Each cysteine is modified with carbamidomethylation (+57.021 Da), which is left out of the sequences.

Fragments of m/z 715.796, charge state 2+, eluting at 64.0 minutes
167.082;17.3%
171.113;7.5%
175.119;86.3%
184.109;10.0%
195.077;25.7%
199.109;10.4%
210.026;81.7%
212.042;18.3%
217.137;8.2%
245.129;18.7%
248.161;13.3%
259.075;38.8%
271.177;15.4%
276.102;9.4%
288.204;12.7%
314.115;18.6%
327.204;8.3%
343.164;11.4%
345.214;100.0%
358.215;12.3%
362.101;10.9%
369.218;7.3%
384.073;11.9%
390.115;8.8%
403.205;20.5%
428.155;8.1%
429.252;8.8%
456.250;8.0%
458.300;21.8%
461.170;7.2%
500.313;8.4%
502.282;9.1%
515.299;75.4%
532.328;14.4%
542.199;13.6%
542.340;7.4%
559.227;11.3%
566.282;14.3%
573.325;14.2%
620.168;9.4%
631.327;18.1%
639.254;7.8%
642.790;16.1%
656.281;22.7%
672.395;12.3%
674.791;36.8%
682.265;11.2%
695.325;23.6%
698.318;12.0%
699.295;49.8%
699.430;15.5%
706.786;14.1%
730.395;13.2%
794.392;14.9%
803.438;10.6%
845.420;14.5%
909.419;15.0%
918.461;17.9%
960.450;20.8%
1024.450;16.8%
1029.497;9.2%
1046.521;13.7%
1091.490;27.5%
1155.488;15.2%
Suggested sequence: QM[Oxidation]MDDVEM[Oxidation]MIR
Match confidence: about even
Alternative assignments: QM[Oxidation]MDDVEMM[Oxidation]IR - about even
Measured neutral mass: 1429.577 Da
Peak assignments, assuming the first: 175.119: y1 | 288.204: y2 | 566.282: y4 | 695.325: y5 | 794.392: y6 | 909.419: y7 | 1024.450: y8 | 1155.488: y9 | 276.102: b2 | 271.177: y2-NH3 | 502.282: y4-CH4SO | 631.327: y5-CH4SO | 730.395: y6-CH4SO | 845.420: y7-CH4SO | 960.450: y8-CH4SO | 1091.490: y9-CH4SO | 259.075: b2-NH3 | 390.115: b3-NH3 | 620.168: b5-NH3 | 706.786: precursor-H2O++ | 362.101: MDD internal | 461.170: MDDV internal

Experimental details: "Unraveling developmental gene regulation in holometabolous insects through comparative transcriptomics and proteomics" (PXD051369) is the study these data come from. The sample is from Bombyx mori. Experimental condition: material: whole animal; time: pupa, day 3 post-pupation; stage: pupa. Proteins were proteolysed with trypsin. Peptides were fragmented with HCD and the spectra were recorded on Orbitrap Exploris 480.